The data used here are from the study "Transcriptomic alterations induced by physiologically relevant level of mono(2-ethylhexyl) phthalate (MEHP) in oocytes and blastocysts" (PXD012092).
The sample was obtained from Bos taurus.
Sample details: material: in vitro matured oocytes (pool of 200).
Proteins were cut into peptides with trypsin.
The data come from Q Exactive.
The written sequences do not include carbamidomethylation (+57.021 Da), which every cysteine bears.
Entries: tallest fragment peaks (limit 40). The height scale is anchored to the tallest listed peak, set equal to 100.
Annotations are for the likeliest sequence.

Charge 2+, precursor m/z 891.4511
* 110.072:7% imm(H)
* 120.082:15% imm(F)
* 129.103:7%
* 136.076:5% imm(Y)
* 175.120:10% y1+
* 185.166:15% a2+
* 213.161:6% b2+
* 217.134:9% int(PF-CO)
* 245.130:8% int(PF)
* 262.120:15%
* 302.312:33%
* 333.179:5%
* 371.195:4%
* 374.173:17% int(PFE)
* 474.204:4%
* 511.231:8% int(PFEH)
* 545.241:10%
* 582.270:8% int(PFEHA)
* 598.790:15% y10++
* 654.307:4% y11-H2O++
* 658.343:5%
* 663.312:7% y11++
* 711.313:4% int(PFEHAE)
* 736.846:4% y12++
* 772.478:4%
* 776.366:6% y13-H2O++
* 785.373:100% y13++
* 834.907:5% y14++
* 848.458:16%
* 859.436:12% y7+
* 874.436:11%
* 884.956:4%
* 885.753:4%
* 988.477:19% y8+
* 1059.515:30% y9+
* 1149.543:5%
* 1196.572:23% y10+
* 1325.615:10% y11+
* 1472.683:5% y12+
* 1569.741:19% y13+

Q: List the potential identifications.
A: LVPFEHAESTYGLYR
Estimated confidence: 99%
Competing matches: n/a